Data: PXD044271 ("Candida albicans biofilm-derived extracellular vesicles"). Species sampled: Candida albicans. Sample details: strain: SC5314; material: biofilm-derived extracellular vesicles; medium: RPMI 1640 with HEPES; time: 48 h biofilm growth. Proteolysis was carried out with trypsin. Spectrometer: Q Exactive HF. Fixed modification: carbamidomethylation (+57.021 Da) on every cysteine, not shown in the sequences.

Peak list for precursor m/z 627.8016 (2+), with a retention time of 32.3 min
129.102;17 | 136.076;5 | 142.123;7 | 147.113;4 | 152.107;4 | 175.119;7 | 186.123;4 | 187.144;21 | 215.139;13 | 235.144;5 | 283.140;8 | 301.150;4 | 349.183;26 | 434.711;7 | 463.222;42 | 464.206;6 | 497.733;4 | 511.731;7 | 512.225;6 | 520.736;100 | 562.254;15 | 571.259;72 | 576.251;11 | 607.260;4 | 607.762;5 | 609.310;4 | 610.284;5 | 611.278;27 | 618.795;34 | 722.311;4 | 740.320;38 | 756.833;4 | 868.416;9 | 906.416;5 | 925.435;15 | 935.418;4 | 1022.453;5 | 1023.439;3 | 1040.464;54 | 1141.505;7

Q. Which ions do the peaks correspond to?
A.
  175.12 y1
  349.18 y3
  464.21 y4
  611.28 y5
  740.32 y6
  868.42 y7
  434.71 y7^2
  925.44 y8
  463.22 y8^2
  1040.46 y9
  520.74 y9^2
  1141.51 y10
  571.26 y10^2
  215.14 b2
  906.42 b8
  722.31 y6-H2O
  1022.45 y9-H2O
  1023.44 y9-NH3
  511.73 y9-H2O^2
  512.23 y9-NH3^2
  562.25 y10-H2O^2
  187.14 a2
  618.80 parent-H2O^2
  186.12 GK internal
  301.15 N[+0.9840]GK internal

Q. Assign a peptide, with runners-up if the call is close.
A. LTN[+0.9840]GKEFDSSR, probability 0.99

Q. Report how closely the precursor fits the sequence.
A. The calculated value is m/z 627.8017, and the resulting error is -0.1 ppm.

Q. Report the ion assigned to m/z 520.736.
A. Identity of m/z 520.736: y9^2 - the last 9 residues (NGKEFDSSR), charge 2+.

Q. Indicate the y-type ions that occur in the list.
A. y1, y3, y4, y5, y6, y7, y8, y9 and y10.

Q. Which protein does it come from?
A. FK506-binding protein 1 (RBP1, P28870), residues 34 to 44.